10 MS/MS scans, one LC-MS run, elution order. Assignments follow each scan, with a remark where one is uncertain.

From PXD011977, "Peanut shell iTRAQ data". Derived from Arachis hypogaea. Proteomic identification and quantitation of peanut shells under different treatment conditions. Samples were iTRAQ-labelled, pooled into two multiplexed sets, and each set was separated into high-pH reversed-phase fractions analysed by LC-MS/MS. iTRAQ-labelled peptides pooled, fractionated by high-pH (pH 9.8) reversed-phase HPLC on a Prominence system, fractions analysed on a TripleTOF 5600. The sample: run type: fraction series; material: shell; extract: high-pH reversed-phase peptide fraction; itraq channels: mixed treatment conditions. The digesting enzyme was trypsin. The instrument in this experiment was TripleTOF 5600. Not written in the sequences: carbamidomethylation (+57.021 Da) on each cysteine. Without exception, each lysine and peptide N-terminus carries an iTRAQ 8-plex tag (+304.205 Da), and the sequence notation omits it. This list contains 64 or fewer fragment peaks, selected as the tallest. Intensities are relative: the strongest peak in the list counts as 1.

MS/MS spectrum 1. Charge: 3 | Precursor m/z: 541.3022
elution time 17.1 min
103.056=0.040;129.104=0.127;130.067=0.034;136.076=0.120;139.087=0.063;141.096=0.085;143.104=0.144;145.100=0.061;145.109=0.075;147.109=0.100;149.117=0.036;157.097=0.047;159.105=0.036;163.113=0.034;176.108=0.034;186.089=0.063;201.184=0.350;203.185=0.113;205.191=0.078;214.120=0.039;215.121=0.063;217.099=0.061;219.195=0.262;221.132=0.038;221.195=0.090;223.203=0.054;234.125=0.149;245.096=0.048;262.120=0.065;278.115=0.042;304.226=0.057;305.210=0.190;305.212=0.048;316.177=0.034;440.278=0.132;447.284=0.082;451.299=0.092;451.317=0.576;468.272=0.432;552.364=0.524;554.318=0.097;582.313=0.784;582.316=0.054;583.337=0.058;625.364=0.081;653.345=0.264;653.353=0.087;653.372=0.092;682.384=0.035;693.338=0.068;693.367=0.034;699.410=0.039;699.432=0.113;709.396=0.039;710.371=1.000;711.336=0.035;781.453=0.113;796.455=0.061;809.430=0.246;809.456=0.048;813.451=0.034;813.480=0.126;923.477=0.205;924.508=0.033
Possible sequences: {"YNAGVNFTK": "almost certain"}
Formula: C60[13C]14H116N18[15N]2O20 | Cleavages seen: 8 of 8
Fragment matches: y1 (451.317) | y2 (552.364) | y3 (699.432) | y4 (813.480) | b1 (468.272) | b2 (582.316) | b3 (653.353) | b4 (710.371) | b5 (809.456) | b6 (923.477) | y4-NH3 (796.455) | b4-NH3 (693.338) | a1 (440.278) | a2 (554.318) | a3 (625.364) | a4 (682.384) | a5 (781.453) | internal-GV (157.097) | internal-VN (214.120) | imm(Y) (136.076) | intact tag (305.212)

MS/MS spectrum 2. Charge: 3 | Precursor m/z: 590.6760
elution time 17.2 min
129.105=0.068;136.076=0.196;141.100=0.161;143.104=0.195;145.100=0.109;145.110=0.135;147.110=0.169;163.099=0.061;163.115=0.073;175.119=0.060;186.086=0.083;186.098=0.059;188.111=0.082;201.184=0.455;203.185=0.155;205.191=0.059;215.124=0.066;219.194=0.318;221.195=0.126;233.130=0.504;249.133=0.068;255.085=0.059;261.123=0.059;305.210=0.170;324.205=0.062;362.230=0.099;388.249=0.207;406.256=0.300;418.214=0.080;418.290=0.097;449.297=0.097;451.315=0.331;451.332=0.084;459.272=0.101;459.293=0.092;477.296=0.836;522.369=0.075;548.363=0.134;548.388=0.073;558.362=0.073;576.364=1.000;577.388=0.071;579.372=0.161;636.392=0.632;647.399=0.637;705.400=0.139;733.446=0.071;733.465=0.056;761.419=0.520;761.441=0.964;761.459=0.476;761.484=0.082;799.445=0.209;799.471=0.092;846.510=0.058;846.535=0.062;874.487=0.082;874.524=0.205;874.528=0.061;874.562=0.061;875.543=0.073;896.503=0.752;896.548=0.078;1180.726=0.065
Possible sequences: {"TAVANIPYGGAK": "almost certain"}
Formula: C66[13C]14H132N20[15N]2O22 | Cleavages seen: 10 of 11
Fragment matches: y1 (451.315) | y3 (579.372) | y4 (636.392) | y5 (799.445) | y6 (896.503) | b1 (406.256) | b2 (477.296) | b3 (576.364) | b4 (647.399) | b5 (761.441) | b6 (874.528) | a2 (449.297) | a3 (548.363) | a5 (733.446) | a6 (846.535) | internal-AN (186.086) | internal-PY (261.123) | imm(Y) (136.076) | intact tag (305.210)

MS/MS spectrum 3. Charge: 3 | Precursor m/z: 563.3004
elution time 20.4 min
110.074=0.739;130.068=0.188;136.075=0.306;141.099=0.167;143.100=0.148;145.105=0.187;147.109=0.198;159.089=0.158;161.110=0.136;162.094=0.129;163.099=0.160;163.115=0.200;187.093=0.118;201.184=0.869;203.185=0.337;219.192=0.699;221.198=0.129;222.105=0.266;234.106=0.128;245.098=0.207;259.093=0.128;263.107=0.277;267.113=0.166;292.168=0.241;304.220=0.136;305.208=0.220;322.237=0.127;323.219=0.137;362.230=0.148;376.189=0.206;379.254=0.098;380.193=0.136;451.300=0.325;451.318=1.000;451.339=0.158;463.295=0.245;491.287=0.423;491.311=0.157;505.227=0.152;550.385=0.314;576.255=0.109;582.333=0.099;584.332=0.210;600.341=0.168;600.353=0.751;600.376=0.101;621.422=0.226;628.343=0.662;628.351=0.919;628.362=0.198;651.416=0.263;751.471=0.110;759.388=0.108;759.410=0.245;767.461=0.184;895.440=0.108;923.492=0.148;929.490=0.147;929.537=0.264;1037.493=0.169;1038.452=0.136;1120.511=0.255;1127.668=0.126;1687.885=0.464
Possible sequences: {"WHMYDTVK": "almost certain"}
Formula: C64[13C]14H118N18[15N]2O19S | Cleavages seen: 6 of 7
Fragment matches: y1 (451.318) | y2 (550.385) | y5 (929.537) | b1 (491.287) | b2 (628.351) | b3 (759.388) | b3^2 (380.193) | b5 (1037.493) | b6-H2O (1120.511) | a1 (463.295) | a2 (600.353) | imm(H) (110.074) | imm(Y) (136.075) | imm(W) (159.089)

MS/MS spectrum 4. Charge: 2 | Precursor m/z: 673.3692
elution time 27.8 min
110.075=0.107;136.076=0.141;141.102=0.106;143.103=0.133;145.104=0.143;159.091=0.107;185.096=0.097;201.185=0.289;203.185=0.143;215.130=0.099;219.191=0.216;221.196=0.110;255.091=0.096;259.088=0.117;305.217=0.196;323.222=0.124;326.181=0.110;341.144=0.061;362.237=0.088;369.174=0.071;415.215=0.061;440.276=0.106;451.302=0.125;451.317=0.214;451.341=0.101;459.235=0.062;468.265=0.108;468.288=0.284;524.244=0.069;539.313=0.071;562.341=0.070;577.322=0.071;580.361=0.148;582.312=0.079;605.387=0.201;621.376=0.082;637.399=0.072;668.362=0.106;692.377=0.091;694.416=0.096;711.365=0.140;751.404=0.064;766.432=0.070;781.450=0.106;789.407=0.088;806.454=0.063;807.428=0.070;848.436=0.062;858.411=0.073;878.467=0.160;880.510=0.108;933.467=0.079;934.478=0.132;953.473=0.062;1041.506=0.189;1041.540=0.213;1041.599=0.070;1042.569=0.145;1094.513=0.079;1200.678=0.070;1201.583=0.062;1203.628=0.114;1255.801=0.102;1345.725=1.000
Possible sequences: {"YAELVYAGR": "highly likely"}
Formula: C55[13C]7H96N15[15N]O17 | Cleavages seen: 5 of 8
Fragment matches: y7 (807.428) | y8 (878.467) | b2 (539.313) | b3 (668.362) | b4 (781.450) | b5 (880.510) | a1 (440.276) | imm(Y) (136.076)

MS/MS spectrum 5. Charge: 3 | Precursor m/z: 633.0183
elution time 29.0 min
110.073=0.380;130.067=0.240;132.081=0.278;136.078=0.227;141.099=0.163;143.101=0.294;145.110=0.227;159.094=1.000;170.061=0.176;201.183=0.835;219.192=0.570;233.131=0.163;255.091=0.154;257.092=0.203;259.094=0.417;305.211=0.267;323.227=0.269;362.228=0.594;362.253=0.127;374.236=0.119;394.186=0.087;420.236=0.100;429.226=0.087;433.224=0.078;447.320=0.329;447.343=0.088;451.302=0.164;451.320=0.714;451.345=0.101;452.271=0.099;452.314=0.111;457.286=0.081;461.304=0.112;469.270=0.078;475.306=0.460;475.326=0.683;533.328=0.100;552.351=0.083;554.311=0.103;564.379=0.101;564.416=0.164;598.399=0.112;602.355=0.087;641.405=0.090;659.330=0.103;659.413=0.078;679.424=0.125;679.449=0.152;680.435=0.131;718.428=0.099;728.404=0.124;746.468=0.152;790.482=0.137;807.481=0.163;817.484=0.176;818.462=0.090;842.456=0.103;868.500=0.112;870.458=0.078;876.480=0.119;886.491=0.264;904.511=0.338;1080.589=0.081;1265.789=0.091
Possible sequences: {"GLPSSASWQDLK": "almost certain"}
Formula: C71[13C]14H137N21[15N]2O25 | Cleavages seen: 8 of 11
Fragment matches: y1 (451.320) | y3 (679.424) | y4 (807.481) | y6 (1080.589) | b1 (362.228) | b2 (475.326) | b4 (659.413) | b6 (817.484) | b7 (904.511) | b4-H2O (641.405) | b7-H2O (886.491) | a2 (447.320) | imm(W) (159.094)

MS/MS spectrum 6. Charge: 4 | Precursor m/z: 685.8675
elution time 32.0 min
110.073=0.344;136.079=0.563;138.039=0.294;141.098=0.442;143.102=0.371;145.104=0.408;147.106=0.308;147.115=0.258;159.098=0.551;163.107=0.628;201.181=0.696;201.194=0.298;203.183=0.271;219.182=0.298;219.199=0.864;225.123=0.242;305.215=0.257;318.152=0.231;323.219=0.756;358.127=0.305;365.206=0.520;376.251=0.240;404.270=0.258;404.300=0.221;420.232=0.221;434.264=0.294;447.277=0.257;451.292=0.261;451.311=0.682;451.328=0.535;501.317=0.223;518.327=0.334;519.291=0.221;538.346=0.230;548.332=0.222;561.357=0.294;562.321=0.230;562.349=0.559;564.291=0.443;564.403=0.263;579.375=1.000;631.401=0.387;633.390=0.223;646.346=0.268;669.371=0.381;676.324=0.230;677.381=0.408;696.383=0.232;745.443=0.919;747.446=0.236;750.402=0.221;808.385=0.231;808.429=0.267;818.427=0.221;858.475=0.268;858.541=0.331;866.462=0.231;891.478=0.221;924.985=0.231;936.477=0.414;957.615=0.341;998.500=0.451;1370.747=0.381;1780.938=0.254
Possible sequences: {"DGSIMQWDVSTGKFEK": "highly likely"}
Formula: C101[13C]21H194N29[15N]3O36S | Cleavages seen: 6 of 15
Fragment matches: y1 (451.311) | b1 (420.232) | b3 (564.291) | b4 (677.381) | b5 (808.429) | b6 (936.477) | y2-H2O (562.349) | p^2 (1370.747)

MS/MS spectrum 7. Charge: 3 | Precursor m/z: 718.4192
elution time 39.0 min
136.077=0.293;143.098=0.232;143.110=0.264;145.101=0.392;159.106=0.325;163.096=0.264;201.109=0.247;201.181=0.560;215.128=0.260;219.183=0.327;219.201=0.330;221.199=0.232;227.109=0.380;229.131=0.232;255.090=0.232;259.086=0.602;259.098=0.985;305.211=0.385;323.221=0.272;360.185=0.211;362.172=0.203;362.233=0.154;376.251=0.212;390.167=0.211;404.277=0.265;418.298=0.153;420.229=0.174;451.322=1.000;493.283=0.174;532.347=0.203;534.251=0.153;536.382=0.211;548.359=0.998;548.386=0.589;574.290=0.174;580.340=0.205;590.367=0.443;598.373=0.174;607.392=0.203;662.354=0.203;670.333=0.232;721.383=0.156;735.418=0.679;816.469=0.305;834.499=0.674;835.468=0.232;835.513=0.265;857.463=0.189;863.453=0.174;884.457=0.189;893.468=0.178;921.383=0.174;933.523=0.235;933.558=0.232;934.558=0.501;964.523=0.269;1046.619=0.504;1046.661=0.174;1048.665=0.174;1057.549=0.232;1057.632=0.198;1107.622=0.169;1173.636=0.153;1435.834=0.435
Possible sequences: {"STLEVVLPEYAVPK": "highly likely"}
Formula: C86[13C]14H165N21[15N]2O28 | Cleavages seen: 6 of 13
Fragment matches: y1 (451.322) | y7 (1107.622) | b2 (493.283) | b4 (735.418) | b5 (834.499) | b6 (933.558) | b5-H2O (816.469) | imm(Y) (136.077) | intact tag (305.211)

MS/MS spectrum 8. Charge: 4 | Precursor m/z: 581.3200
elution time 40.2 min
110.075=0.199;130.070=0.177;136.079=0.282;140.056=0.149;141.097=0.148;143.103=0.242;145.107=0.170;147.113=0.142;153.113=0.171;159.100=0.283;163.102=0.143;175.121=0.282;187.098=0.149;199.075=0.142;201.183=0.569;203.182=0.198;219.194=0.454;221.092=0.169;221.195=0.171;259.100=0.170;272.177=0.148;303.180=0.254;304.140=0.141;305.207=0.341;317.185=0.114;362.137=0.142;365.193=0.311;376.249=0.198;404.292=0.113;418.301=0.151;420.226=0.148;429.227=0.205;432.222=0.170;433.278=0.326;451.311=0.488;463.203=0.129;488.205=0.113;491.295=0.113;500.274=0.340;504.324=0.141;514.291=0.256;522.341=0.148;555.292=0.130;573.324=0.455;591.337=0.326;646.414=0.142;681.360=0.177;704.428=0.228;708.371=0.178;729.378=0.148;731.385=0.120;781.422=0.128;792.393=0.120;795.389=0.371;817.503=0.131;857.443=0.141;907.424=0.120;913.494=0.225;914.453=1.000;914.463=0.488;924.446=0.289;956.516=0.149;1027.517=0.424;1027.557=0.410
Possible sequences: {"AHTDAGGLILLFQDDK": "highly likely"}
Formula: C90[13C]14H168N26[15N]2O31 | Cleavages seen: 8 of 15
Fragment matches: y1 (451.311) | y3 (681.360) | y5 (956.516) | b1 (376.249) | b4 (729.378) | b4^2 (365.193) | b6 (857.443) | b6^2 (429.227) | b7 (914.463) | b8 (1027.557) | y4-NH3 (792.393) | b6-H2O^2 (420.226)
Apparently also in the isolation window: QASILESYLEQR, charge 3, m/z 580.98; its peaks: y3 (432.222) | b3 (591.337) | b4 (704.428) | y5 (708.371) | b5 (817.503) | y7 (924.446)

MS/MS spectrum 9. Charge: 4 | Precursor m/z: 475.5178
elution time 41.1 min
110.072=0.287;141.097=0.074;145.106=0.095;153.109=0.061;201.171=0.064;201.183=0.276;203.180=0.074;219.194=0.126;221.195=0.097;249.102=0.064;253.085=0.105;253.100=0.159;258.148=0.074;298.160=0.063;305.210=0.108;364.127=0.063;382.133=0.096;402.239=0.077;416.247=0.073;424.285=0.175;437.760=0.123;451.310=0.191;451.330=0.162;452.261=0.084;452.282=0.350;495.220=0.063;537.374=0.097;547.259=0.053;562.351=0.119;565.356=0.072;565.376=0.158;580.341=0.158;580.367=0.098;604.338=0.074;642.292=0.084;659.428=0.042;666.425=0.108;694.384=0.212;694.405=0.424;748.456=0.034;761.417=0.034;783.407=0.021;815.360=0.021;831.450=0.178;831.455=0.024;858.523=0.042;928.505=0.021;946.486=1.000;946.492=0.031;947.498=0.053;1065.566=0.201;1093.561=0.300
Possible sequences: {"FLEHDFLLEK": "more likely than not", "FIEHDFLLEK": "less likely"}
Fragment matches (best match): y1 (451.310) | y2 (580.367) | b1 (452.282) | b2 (565.356) | b3 (694.405) | b4 (831.455) | b5 (946.492) | b6 (1093.561) | y2-H2O (562.351) | a1 (424.285) | a2 (537.374) | a3 (666.425) | a6 (1065.566) | internal-EHD-H2O (364.127) | internal-EHD (382.133) | internal-LEHD (495.220) | imm(H) (110.072) | intact tag (305.210)

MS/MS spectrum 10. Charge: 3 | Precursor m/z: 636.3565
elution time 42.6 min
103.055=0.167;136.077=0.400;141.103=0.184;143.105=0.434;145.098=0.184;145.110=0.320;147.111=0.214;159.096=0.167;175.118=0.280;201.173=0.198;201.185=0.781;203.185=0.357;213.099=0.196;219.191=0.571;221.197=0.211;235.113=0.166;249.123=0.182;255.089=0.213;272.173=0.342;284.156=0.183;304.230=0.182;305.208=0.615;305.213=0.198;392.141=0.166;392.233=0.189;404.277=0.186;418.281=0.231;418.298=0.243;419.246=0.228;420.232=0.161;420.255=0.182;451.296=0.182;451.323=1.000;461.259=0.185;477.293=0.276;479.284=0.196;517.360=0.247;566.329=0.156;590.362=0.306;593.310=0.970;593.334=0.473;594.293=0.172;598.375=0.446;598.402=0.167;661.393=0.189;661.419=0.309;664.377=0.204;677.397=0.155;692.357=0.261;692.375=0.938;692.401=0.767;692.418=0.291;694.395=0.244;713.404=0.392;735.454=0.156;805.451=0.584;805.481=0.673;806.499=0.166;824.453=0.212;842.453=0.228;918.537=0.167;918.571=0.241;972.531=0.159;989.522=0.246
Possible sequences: {"SSNVLIFEDFK": "almost certain"}
Formula: C74[13C]14H139N19[15N]2O25 | Cleavages seen: 8 of 10
Fragment matches: y1 (451.323) | y3 (713.404) | y4 (842.453) | y5 (989.522) | b2 (479.284) | b3 (593.310) | b4 (692.375) | b5 (805.481) | b6 (918.571) | y4-H2O (824.453) | b2-H2O (461.259) | internal-FED (392.141) | intact tag (305.213)